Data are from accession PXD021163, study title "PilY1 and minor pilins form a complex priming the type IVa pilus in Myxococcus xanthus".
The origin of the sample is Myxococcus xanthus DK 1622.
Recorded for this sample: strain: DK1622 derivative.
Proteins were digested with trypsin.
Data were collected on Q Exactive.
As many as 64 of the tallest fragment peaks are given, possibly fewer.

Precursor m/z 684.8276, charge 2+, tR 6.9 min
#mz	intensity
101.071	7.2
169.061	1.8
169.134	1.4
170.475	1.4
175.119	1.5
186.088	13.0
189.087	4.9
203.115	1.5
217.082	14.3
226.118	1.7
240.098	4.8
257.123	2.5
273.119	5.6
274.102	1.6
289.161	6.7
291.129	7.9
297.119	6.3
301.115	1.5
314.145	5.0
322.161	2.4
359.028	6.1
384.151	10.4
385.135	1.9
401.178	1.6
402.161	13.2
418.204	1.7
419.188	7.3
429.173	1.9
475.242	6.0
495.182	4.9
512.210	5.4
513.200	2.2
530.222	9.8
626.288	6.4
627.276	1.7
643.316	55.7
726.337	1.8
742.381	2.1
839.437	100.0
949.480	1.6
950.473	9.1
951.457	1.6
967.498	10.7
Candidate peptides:
- TDGQQPVPQENR - secure, 99%
Modified residues: none
Molecular formula: C55H89N19O22
Theoretical neutral mass: 1367.6430 Da
Error: -1.7 ppm
Share of listed intensity explained: 86%
Cleavages seen: 9 of 11
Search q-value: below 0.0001
From protein: Cytochrome c family protein (MXAN_6082, Q1CZF6)
Location: 186-197
Peaks accounted for:
101.07 Q immonium
175.12 y1
186.09 internal GQ
189.09 a2
217.08 b2
226.12 internal QP
257.12 internal QQ
274.10 b3
289.16 y2
301.12 internal DGQ
314.15 internal GQQ
384.15 b4-H2O
385.14 b4-NH3
401.18 y3-NH3
402.16 b4
418.20 y3
429.17 internal DGQQ
475.24 y8-H2O^2
512.21 b5-H2O
513.20 b5-NH3
530.22 b5
626.29 y5-NH3
627.28 b6
643.32 y5
726.34 b7
742.38 y6
839.44 y7
949.48 y8-H2O
950.47 y8-NH3
951.46 b9
967.50 y8